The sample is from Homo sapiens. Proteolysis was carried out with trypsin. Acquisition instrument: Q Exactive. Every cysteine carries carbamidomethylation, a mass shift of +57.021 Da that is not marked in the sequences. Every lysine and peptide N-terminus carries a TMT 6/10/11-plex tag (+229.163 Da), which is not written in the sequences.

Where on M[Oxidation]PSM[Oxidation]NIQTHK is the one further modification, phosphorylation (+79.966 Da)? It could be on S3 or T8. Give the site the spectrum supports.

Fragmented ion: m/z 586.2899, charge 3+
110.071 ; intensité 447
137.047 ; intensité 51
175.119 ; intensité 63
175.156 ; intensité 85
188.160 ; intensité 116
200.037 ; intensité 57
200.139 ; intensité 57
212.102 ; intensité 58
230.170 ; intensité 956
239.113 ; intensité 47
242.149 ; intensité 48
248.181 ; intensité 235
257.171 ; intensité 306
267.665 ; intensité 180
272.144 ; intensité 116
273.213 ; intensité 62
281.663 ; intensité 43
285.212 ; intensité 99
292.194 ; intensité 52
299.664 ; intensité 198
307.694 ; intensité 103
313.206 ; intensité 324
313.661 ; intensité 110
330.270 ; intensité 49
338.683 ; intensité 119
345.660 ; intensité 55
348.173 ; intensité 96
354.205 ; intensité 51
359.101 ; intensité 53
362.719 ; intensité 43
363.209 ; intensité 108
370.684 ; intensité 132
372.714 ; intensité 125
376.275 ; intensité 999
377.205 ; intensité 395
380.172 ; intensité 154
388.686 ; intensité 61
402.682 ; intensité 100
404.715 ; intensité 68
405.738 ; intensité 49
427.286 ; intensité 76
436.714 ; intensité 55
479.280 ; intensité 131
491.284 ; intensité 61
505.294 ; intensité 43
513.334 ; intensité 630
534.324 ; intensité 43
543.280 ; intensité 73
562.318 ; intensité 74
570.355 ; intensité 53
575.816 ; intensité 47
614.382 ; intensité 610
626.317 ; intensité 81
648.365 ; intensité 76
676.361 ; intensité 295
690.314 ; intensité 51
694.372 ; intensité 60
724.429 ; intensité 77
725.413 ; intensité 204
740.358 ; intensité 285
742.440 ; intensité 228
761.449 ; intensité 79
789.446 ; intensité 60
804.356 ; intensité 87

Localized to S3: M[Oxidation]PS[Phospho]M[Oxidation]NIQTHK. The site that agrees with y3++ at 307.694, y3 at 614.382 and y4 at 742.440 is S3 and not T8.

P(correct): 99%
Annotation: 110.071 immonium H, 230.170 intact tag, 239.113 int(TH), 242.149 int(IQ), 257.171 y2++, 307.694 y3++, 362.719 y4-H2O++, 363.209 y4-NH3++, 376.275 y1, 377.205 b1, 513.334 y2, 543.280 b3-H3PO4, 614.382 y3, 690.314 b4-H3PO4, 724.429 y4-H2O, 725.413 y4-NH3, 742.440 y4, 804.356 b5-H3PO4